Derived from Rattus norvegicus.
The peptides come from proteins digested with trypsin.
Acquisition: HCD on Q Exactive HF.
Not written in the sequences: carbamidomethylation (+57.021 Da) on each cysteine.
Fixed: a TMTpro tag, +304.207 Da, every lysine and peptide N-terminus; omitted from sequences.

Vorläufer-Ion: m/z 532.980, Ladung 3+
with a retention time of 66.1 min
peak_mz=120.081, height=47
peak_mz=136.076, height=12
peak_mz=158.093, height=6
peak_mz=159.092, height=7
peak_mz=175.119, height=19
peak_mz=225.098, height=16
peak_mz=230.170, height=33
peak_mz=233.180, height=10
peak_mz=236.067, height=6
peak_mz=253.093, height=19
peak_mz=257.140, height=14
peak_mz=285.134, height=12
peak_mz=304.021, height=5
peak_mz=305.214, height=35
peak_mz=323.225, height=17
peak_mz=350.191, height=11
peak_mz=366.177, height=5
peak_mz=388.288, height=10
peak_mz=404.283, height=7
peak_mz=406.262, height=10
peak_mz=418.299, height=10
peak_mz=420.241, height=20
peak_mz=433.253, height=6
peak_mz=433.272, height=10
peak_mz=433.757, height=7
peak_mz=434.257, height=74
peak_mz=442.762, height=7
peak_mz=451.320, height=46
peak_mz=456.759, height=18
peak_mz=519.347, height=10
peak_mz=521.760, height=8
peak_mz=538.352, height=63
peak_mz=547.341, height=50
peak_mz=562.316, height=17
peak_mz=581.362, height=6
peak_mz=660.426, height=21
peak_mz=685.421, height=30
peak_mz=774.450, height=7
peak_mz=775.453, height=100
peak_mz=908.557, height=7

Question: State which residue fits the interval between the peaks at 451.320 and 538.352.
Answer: The gap comes to 87.032. The residue that fits is serine (S), residue mass 87.032.

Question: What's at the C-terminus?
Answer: Lysine, K.

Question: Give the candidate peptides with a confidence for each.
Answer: EILDHFSK
Chance of being right: 99%

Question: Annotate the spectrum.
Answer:
mz,ion
120.081,imm. F
225.098,internal-DH-CO
253.093,internal-DH
257.140,internal-HF-CO
285.134,internal-HF
305.214,tag ion
366.177,internal-LDH
406.262,a1
434.257,b1
451.320,y1
456.759,b5(2+)
519.347,a2
538.352,y2
547.341,b2
660.426,b3
685.421,y3
775.453,b4

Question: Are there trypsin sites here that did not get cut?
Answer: Missed sites: 0.